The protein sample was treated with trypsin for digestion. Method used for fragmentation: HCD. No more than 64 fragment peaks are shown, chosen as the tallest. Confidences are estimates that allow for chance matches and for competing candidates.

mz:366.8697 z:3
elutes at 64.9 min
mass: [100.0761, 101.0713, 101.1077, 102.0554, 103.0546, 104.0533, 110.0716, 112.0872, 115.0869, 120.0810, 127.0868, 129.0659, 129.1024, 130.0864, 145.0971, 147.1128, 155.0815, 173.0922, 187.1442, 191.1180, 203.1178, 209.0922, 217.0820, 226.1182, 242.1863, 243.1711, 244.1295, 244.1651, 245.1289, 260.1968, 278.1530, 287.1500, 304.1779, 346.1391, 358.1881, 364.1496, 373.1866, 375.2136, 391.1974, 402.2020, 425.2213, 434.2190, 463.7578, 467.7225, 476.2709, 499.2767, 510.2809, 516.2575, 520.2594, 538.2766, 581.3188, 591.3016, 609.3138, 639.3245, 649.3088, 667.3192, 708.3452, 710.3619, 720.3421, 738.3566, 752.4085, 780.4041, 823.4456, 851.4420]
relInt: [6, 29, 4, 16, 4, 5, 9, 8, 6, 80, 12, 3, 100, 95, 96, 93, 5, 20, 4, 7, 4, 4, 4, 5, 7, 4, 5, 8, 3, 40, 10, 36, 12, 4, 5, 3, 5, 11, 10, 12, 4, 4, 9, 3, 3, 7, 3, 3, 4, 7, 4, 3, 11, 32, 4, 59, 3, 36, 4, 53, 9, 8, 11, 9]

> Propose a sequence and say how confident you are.
TAFRFSELK 0.99

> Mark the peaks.
101.1077  K immonium
102.0554  E immonium
112.0872  R-NH3 immonium
120.0810  F immonium
129.1024  y1-H2O
130.0864  y1-NH3
145.0971  a2
147.1128  y1
155.0815  b2-H2O
173.0922  b2
217.0820  int SE
242.1863  y2-H2O
243.1711  y2-NH3
260.1968  y2
304.1779  int FR
346.1391  int FSE-H2O
364.1496  int FSE
375.2136  int AFR
463.7578  y7(2+)
499.2767  y8(2+)
538.2766  int FRFS
710.3619  b6

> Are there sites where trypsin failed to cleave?
Cleavage did not occur after R4; the total is 1.

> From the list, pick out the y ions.
y1, y2, y7 and y8.

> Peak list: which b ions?
b2 and b6.

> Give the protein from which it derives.
TBC1 domain family member 8B (Tbc1d8b, A3KGB4), residues 367 to 375.